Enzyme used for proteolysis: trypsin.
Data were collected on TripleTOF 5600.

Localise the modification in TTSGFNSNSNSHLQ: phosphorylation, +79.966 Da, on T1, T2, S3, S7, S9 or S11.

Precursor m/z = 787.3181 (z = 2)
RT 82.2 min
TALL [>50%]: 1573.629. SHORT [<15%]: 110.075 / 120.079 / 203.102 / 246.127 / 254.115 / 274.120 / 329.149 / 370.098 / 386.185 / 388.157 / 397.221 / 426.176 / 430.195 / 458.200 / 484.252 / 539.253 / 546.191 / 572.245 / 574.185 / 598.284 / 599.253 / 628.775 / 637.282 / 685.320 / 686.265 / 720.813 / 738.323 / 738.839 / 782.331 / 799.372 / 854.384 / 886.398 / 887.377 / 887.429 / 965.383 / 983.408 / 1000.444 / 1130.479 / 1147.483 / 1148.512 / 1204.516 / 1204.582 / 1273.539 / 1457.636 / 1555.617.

Putting the modification on S3 matches b2 at 203.102 and y12^2 at 686.265; putting it on T2 does not. On the basis of b2 at 203.102 and y12^2 at 686.265, the site that fits is S3, not T1. Agreement with y8 at 886.398, y9 at 1000.444 and y11 at 1204.516 is found for S3 but not for S7. The site is S3, that is, TTS(+79.97)GFNSNSNSHLQ.

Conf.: confident
Interpreted peaks: 120.079: F immonium; 203.102: b2; 329.149: b4-98; 370.098: b3; 397.221: y3; 484.252: y4; 546.191: a5; 574.185: b5; 598.284: y5; 637.282: y12-98^2; 685.320: y6; 686.265: y12^2; 738.323: prec-98^2; 782.331: y7-17; 799.372: y7; 886.398: y8; 983.408: y9-17; 1000.444: y9; 1130.479: y10-17; 1204.516: y11; 1273.539: y12-98; 1573.629: prec